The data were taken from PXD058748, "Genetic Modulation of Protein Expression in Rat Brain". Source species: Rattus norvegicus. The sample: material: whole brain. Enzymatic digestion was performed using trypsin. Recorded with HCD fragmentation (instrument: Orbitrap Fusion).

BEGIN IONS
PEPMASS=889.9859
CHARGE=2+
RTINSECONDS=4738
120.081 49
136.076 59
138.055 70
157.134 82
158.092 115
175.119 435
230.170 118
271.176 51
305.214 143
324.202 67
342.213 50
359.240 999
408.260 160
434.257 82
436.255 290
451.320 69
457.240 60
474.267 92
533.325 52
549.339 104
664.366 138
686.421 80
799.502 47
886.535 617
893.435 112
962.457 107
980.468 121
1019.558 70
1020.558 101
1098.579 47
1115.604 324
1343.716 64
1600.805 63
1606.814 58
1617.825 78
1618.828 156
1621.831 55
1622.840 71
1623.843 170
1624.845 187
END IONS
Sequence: [TMTpro]-MLDNDSILVDAIR, 99%
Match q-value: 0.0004; Protein: CCR4-NOT transcription complex, subunit 3 (Cnot3, D3ZUV9); Protein's organism: Rattus norvegicus
Annotation:
- y1-NH3, 158.092
- y1, 175.119
- y2-NH3, 271.176
- whole tag, 305.214
- y3-NH3, 342.213
- y3, 359.240
- a1, 408.260
- b1, 436.255
- y4-NH3, 457.240
- y4, 474.267
- b2, 549.339
- b3, 664.366
- y6, 686.421
- y7, 799.502
- y8, 886.535
- b5, 893.435
- b6-H2O, 962.457
- b6, 980.468
- y10-NH3, 1098.579
- y10, 1115.604
- y12, 1343.716